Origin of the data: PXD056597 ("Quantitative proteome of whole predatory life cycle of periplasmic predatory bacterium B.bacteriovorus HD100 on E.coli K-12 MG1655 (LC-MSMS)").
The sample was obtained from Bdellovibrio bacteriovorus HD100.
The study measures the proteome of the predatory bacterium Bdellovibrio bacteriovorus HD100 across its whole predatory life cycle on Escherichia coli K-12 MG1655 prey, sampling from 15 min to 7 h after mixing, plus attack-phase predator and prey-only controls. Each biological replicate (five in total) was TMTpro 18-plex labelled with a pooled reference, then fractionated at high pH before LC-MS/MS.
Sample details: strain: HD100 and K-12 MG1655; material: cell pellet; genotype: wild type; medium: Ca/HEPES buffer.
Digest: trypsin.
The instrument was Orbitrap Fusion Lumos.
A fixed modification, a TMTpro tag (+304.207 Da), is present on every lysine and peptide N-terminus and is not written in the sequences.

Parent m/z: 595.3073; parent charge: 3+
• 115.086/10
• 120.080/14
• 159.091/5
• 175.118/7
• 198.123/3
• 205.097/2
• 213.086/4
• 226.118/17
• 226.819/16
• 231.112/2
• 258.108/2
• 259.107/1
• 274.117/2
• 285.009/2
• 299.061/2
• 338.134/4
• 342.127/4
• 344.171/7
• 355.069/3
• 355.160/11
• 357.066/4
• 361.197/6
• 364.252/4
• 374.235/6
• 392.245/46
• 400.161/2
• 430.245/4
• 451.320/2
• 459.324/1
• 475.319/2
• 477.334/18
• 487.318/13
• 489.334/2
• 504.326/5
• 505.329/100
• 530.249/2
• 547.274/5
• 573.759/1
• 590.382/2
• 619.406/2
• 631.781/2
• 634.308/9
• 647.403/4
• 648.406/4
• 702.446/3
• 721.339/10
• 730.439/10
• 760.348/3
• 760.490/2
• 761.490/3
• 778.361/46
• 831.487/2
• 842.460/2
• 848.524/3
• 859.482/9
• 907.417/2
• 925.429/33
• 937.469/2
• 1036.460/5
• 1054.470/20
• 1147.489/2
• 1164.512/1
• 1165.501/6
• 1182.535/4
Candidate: SIPQEFGSSWWR, confident, 99%
Mods: only the fixed ones | Elemental formula: C77[13C]7H119N19[15N]2O22 | Protein: S1/P1 Nuclease (Bd0441, Q6MQM4) | Location: 118-129 | Species: Bdellovibrio bacteriovorus
Ion assignments:
• 115.086/10 [?]
• 120.080/14 [imm F]
• 159.091/5 [imm W]
• 175.118/7 [y1]
• 198.123/3 [int(PQ-CO)]
• 205.097/2 [int(FG)]
• 213.086/4 [?]
• 226.118/17 [int(PQ)]
• 226.819/16 [?]
• 231.112/2 [?]
• 258.108/2 [int(QE)]
• 259.107/1 [?]
• 274.117/2 [int(SW)]
• 285.009/2 [?]
• 299.061/2 [?]
• 338.134/4 [?]
• 342.127/4 [?]
• 344.171/7 [y2-NH3]
• 355.069/3 [?]
• 355.160/11 [int(PQE)]
• 357.066/4 [?]
• 361.197/6 [y2]
• 364.252/4 [a1]
• 374.235/6 [?]
• 392.245/46 [b1]
• 400.161/2 [?]
• 430.245/4 [?]
• 451.320/2 [?]
• 459.324/1 [?]
• 475.319/2 [?]
• 477.334/18 [a2]
• 487.318/13 [b2-H2O]
• 489.334/2 [?]
• 504.326/5 [?]
• 505.329/100 [b2]
• 530.249/2 [y3-NH3]
• 547.274/5 [y3]
• 573.759/1 [?]
• 590.382/2 [?]
• 619.406/2 [?]
• 631.781/2 [y10-NH3++]
• 634.308/9 [y4]
• 647.403/4 [?]
• 648.406/4 [?]
• 702.446/3 [a4]
• 721.339/10 [y5]
• 730.439/10 [b4]
• 760.348/3 [y6-H2O]
• 760.490/2 [?]
• 761.490/3 [?]
• 778.361/46 [y6]
• 831.487/2 [a5]
• 842.460/2 [b5-NH3]
• 848.524/3 [?]
• 859.482/9 [b5]
• 907.417/2 [y7-H2O]
• 925.429/33 [y7]
• 937.469/2 [?]
• 1036.460/5 [y8-H2O]
• 1054.470/20 [y8]
• 1147.489/2 [?]
• 1164.512/1 [y9-H2O]
• 1165.501/6 [y9-NH3]
• 1182.535/4 [y9]